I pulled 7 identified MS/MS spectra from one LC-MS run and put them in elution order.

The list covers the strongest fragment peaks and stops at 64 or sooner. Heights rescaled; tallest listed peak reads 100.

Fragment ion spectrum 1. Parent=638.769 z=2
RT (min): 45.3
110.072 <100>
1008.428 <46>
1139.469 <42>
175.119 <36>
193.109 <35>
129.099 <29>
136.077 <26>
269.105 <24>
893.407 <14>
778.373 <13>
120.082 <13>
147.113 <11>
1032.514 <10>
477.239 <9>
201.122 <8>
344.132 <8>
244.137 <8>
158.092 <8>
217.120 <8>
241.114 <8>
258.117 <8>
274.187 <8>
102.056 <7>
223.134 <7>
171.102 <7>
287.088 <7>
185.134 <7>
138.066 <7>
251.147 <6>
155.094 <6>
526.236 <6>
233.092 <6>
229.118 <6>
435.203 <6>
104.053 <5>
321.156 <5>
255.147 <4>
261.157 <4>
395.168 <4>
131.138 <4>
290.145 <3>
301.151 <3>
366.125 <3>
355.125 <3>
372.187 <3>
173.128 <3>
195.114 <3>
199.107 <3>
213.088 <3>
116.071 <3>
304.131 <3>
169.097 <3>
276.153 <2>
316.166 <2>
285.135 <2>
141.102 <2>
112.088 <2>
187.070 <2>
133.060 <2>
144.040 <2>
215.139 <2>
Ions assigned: 175.119 y1 | 435.203 y3 | 778.373 y6 | 893.407 y7 | 1008.428 y8 | 1139.469 y9 | 269.105 b2 | 158.092 y1-NH3 | 366.125 b3-H2O | 241.114 a2 | 215.139 TL internal | 102.056 imm E | 104.053 imm M | 110.072 imm H | 112.088 imm R-NH3
Interpretation: HMDDTLEMER [0.99]
Formula: C50H81N15O20S2 | Species: Gallus gallus | Neutral mass: 1275.523 Da | Order taken from the database: T5-E7, M8-E9

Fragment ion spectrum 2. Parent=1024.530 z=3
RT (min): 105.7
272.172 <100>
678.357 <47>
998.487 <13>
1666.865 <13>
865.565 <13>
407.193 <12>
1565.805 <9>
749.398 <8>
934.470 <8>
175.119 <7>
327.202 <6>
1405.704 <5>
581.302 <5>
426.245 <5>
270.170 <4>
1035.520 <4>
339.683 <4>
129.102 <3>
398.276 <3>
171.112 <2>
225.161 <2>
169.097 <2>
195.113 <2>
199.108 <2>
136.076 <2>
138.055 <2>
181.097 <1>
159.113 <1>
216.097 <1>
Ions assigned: 175.119 y1 | 272.172 y2 | 581.302 y5 | 678.357 y6 | 339.683 y6^2+ | 749.398 y7 | 934.470 y9 | 1035.520 y10 | 1405.704 y14 | 327.202 b4 | 865.565 b9 | 1565.805 b17 | 1666.865 b18 | 129.102 a2 | 169.097 AP internal | 171.112 LG internal | 181.097 TP-H2O internal | 195.113 PP internal | 199.108 TP internal | 216.097 TN internal | 407.193 PPPD internal
Interpretation: GVLGVLGLRPGGGTDTDTPTATTNAAPPPDPR [0.90]
Formula: C131H215N39O46 | Species: Gallus gallus | Neutral mass: 3070.568 Da | Order taken from the database: G1-G4, V5-R9, P10-D17, P19-T22, N24-A25, P28-D30

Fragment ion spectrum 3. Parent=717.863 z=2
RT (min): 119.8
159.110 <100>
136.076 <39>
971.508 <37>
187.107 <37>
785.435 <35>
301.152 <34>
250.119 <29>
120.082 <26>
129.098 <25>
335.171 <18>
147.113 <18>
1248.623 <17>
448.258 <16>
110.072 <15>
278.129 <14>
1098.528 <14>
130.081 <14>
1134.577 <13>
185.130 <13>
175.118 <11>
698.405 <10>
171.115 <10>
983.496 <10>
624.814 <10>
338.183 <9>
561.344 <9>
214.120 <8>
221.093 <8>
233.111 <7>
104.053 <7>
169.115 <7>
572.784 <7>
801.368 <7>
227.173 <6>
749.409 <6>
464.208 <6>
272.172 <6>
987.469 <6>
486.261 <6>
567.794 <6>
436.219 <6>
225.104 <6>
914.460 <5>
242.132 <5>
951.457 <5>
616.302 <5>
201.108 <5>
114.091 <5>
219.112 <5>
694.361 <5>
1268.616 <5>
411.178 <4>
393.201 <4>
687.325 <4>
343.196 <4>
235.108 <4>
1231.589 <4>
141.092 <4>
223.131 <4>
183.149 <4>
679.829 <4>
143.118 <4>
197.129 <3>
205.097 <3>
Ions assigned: 147.113 y1 | 335.171 y3 | 448.258 y4 | 561.344 y5 | 698.405 y6 | 785.435 y7 | 971.508 y8 | 486.261 y8^2+ | 1134.577 y9 | 567.794 y9^2+ | 1248.623 y10 | 624.814 y10^2+ | 187.107 b2 | 301.152 b3 | 464.208 b4 | 987.469 b8 | 1231.589 y10-NH3 | 616.302 y10-NH3^2+ | 159.110 a2 | 436.219 a4 | 143.118 LG-CO internal | 171.115 LG internal | 214.120 VN internal | 338.183 SHL internal | 411.178 WSH internal | 104.053 imm M | 110.072 imm H | 136.076 imm Y
Interpretation: SVNYWSHLLGMK [0.99]
Formula: C66H99N17O17S | Species: Gallus gallus | Neutral mass: 1433.711 Da | Order taken from the database: S1-V2, G10-M11

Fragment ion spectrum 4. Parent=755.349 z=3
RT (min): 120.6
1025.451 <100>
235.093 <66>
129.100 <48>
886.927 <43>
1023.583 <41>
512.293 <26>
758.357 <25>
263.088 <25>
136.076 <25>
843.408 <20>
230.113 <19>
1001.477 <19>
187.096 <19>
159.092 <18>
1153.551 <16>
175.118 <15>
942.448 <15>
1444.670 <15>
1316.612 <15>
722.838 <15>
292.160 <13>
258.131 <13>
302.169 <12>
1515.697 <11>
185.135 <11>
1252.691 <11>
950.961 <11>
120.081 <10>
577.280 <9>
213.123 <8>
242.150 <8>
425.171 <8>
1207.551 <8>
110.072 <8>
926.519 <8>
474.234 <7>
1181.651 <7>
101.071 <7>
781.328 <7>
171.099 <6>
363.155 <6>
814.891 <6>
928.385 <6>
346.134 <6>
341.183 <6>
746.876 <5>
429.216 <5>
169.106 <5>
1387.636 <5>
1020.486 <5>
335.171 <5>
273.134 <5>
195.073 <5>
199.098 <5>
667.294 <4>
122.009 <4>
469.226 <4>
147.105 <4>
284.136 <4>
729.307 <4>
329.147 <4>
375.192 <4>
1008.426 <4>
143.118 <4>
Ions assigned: 175.118 y1 | 425.171 y3 | 667.294 y5 | 781.328 y6 | 928.385 y7 | 1025.451 y8 | 1153.551 y9 | 577.280 y9^2+ | 1316.612 y10 | 1387.636 y11 | 1444.670 y12 | 722.838 y12^2+ | 1515.697 y13 | 758.357 y13^2+ | 814.891 y14^2+ | 843.408 y15^2+ | 886.927 y16^2+ | 950.961 y17^2+ | 1001.477 y18^2+ | 263.088 b2 | 1008.426 y8-NH3 | 942.448 y17-NH3^2+ | 122.009 a1 | 235.093 a2 | 230.113 TQ internal | 242.150 GIA internal | 101.071 imm Q | 120.081 imm F | 136.076 imm Y
Interpretation: C(mmts)LTQSGIAGAYKPFNLETC(mmts)R [0.99]
Formula: C96H154N26O29S4 | Neutral mass: 2263.025 Da | Order taken from the database: C1-L2, L16-E17, T18-C19

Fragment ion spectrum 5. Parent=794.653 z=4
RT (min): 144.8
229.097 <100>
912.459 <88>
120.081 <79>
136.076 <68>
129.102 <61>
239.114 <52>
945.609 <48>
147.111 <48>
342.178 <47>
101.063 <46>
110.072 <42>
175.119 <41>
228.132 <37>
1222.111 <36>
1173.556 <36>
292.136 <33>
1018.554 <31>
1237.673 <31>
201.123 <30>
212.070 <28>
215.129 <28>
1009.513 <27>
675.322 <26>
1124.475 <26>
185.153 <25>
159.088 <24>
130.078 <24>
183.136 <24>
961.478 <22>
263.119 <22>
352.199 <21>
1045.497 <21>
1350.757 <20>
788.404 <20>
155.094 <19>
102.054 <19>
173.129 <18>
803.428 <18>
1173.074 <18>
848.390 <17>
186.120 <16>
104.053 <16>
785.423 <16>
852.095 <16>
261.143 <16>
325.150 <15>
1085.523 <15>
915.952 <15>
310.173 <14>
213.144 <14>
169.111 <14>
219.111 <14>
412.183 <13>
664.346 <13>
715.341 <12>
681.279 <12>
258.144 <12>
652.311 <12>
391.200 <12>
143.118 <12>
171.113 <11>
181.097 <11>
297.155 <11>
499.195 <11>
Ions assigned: 175.119 y1 | 159.088 y3^3+ | 675.322 y5 | 788.404 y6 | 1045.497 y8 | 1173.074 y19^2+ | 912.459 y22^3+ | 229.097 b2 | 342.178 b3 | 212.070 b2-NH3 | 325.150 b3-NH3 | 715.341 b6-NH3 | 391.200 VYQ internal | 102.054 imm E | 110.072 imm H | 136.076 imm Y
Interpretation: NNLVYQVDTLKDVIEEKEEQIAEYHR [0.90]
Formula: C139H219N37O48 | Species: Gallus gallus | Neutral mass: 3174.583 Da | Order taken from the database: Y5-V7, D8-E18, E19-Q20, A22-E23, Y24-H25

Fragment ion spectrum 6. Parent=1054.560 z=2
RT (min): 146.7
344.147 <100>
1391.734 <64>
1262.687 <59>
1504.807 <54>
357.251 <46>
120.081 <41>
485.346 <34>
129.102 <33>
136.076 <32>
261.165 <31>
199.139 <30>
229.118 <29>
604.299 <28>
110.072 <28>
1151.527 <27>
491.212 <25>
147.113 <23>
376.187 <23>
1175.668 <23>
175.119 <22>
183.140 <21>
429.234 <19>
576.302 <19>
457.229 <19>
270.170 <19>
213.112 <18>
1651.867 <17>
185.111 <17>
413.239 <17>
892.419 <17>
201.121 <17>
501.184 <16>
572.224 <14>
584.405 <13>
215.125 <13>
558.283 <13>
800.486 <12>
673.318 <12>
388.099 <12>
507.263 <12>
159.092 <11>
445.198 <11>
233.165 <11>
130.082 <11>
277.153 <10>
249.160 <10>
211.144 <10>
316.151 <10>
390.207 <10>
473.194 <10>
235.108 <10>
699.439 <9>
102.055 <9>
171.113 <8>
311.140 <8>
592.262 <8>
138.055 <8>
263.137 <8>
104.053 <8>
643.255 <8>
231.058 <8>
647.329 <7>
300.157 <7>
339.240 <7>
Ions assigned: 147.113 y1 | 357.251 y3 | 485.346 y4 | 584.405 y5 | 699.439 y6 | 800.486 y7 | 1175.668 y10 | 1262.687 y11 | 1391.734 y12 | 1504.807 y13 | 1651.867 y14 | 229.118 b2 | 344.147 b3 | 457.229 b4 | 604.299 b5 | 129.102 y1-H2O | 339.240 y3-H2O | 201.121 a2 | 316.151 a3 | 429.234 a4 | 576.302 a5 | 211.144 PL internal | 235.108 SF internal | 376.187 DLF internal | 491.212 DDLF internal | 102.055 imm E | 120.081 imm F
Interpretation: LDDLFLESFEVTDVKPLK [0.99]
Formula: C98H154N20O31 | Species: Gallus gallus | Neutral mass: 2107.105 Da | Order taken from the database: L1-D2, F9-V11, P16-L17

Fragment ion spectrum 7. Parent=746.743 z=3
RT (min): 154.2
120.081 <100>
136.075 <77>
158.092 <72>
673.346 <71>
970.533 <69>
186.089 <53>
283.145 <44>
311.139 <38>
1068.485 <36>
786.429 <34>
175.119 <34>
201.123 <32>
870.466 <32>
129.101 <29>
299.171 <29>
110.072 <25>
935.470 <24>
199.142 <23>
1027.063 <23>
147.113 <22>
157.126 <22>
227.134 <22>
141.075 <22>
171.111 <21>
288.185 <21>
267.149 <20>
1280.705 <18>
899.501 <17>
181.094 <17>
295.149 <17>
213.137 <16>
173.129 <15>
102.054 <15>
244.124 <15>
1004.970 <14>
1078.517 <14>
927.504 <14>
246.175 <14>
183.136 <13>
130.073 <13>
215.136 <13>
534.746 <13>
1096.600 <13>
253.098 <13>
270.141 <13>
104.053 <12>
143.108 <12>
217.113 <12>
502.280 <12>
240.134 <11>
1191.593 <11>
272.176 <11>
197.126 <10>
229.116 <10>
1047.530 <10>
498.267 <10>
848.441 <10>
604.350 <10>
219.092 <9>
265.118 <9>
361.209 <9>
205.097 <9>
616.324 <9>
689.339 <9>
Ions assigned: 147.113 y1 | 361.209 y3 | 498.267 y4 | 1096.600 y9 | 1280.705 y11 | 870.466 y15^2+ | 970.533 y17^2+ | 1027.063 y18^2+ | 186.089 b2 | 299.171 b3 | 129.101 y1-H2O | 158.092 a2 | 102.054 imm E | 104.053 imm M | 110.072 imm H
Interpretation: NALSLSMLQALKEDLLHDVK [0.90]
Formula: C98H168N26O31S | Species: Gallus gallus | Neutral mass: 2237.207 Da | Order taken from the database: N1-A2, S4-L5, S6-Q9, A10-L11, K12-L16, D18-V19

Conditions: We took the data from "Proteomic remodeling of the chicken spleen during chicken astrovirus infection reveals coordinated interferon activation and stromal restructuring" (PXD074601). Sample from Gallus gallus. The study asks how chicken astrovirus infection, linked to white chick syndrome, changes the spleen proteome. Twenty-one-day-old specific-pathogen-free White Leghorn chickens were orally infected with the virus or given PBS, and spleens taken 4 days later were compared by label-free quantitative proteomics and integrated with earlier RNA-seq data. The protease used was trypsin. Instrument of acquisition: Q Exactive.